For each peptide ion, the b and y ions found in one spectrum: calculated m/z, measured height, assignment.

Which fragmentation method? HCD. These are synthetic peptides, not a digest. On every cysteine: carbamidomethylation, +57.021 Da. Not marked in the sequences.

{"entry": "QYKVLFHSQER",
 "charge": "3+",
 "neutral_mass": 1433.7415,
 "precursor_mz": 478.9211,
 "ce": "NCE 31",
 "peak_list": [[175.1190, 184, "y1"], [292.1292, 18, "b2"], [304.1616, 27, "y2"], [328.6592, 460, "y5²⁺"], [402.1934, 170, "y6²⁺"], [420.2242, 13, "b3"], [432.2201, 158, "y3"], [458.7354, 244, "y7²⁺"], [502.2716, 160, "b8²⁺"], [508.2696, 213, "y8²⁺"], [519.2521, 999, "y4"], [572.3171, 200, "y9²⁺"], [653.8488, 40, "y10²⁺"], [656.3110, 406, "y5"], [779.4450, 13, "b6"], [803.3795, 180, "y6"], [916.4636, 107, "y7"], [1015.5320, 29, "y8"]]}

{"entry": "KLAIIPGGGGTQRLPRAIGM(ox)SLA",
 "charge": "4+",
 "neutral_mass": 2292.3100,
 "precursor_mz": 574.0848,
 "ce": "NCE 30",
 "peak_list": [[203.1390, 58, "y2"], [242.1863, 56, "b2"], [270.1994, 2, "b5²⁺"], [290.1711, 8, "y3"], [313.2234, 37, "b3"], [318.7258, 11, "b6²⁺"], [347.2365, 8, "b7²⁺"], [426.3075, 246, "b4"], [539.3915, 380, "b5"], [585.6492, 77, "y18³⁺"], [600.7037, 10, "b18³⁺"], [619.7109, 82, "b19³⁺"], [625.3724, 4, "b13²⁺"], [668.7227, 262, "b20³⁺"], [697.7333, 999, "b21³⁺"], [735.4280, 133, "b22³⁺"], [743.9116, 7, "y14²⁺"], [772.4223, 9, "y15²⁺"], [800.9330, 23, "y16²⁺"], [829.4438, 55, "y17²⁺"], [834.4502, 32, "y8"], [877.9702, 66, "y18²⁺"]]}

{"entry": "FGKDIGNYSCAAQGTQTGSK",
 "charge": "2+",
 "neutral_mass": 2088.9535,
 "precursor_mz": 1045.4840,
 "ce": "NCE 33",
 "peak_list": [[147.1128, 46, "y1"], [234.1448, 67, "y2"], [291.1663, 371, "y3"], [333.1921, 182, "b3"], [392.2140, 522, "y4"], [448.2191, 999, "b4"], [520.2725, 192, "y5"], [561.3031, 552, "b5"], [618.3246, 205, "b6"], [621.3203, 202, "y6"], [678.3417, 843, "y7"], [732.3675, 125, "b7"], [806.4003, 266, "y8"], [877.4374, 385, "y9"], [895.4308, 231, "b8"], [943.4391, 217, "y18²⁺"], [948.4745, 339, "y10"], [971.9498, 107, "y19²⁺"], [982.4629, 130, "b9"], [1108.5051, 302, "y11"], [1142.4935, 55, "b10"], [1195.5372, 676, "y12"], [1213.5306, 53, "b11"], [1284.5677, 64, "b12"], [1358.6005, 318, "y13"], [1472.6434, 135, "y14"], [1529.6649, 406, "y15"]]}